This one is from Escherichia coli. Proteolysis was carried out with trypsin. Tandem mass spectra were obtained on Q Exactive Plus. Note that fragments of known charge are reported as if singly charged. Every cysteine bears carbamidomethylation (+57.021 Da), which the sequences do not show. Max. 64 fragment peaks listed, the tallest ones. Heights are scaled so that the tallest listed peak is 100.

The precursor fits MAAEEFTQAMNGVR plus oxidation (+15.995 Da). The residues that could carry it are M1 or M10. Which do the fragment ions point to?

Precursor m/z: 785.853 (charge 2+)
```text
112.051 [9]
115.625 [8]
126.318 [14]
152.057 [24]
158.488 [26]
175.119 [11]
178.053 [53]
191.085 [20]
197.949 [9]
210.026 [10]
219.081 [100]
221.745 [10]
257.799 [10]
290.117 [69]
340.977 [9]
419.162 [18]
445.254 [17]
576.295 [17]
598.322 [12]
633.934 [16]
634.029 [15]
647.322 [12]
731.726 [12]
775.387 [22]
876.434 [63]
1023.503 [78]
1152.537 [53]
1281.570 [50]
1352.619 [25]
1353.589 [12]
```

Localization to M1 is in line with b2 at 219.081, b3 at 290.117 and y9 at 1023.503; localization to M10 is not. Assigned site M1: M[+15.9949]AAEEFTQAMNGVR.

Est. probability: 99%
Interpreted peaks:
ion	m/z
y1	175.119
y4	445.254
y5	576.295
y6	647.322
y7	775.387
y8	876.434
y9	1023.503
y10	1152.537
y11	1281.570
y12	1352.619
b2	219.081
b3	290.117
b4	419.162
a2	191.085